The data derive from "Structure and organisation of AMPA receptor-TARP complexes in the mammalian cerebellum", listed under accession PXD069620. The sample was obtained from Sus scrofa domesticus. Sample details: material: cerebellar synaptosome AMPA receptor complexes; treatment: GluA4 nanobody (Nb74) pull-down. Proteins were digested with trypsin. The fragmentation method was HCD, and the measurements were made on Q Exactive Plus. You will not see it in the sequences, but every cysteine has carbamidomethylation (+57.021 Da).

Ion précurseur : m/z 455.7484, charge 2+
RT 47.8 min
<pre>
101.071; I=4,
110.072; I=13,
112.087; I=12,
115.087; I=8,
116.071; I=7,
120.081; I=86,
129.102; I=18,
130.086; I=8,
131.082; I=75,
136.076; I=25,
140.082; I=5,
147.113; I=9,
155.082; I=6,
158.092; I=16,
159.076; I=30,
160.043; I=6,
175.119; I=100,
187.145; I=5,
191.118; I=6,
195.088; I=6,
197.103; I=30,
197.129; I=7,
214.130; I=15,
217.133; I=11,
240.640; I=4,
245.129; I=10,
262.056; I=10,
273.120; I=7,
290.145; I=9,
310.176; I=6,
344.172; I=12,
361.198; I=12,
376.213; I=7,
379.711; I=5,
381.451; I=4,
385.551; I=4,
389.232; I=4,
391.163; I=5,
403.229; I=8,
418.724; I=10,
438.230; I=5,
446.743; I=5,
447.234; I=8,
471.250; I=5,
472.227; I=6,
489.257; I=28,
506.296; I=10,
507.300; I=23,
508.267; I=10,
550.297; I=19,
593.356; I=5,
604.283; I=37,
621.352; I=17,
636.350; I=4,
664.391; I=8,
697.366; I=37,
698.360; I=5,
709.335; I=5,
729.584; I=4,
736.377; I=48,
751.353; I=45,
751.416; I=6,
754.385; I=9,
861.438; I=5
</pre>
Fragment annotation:
112.087: imm(R-NH3)
120.081: imm(F)
158.092: y_1-NH3
175.119: y_1
197.103: b_2-NH3
214.130: b_2
273.120: y_2-NH3
290.145: y_2
344.172: b_3-NH3
361.198: b_3
403.229: y_3
418.724: y_6-NH3^2
446.743: parent-H2O^2
447.234: parent-NH3^2
508.267: b_4
550.297: y_4
593.356: a_5
621.352: b_5
697.366: y_5
736.377: b_6
Best match: GRFFLDR
Est. probability: 0.99
Modifications: none | Monoisotopic mass: 909.4821 Da | Error: +0.2 ppm | Explained intensity: 48% | Backbone bonds with an ion: 5 of 6 | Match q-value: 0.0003 | Precursor neutral mass: 909.482 Da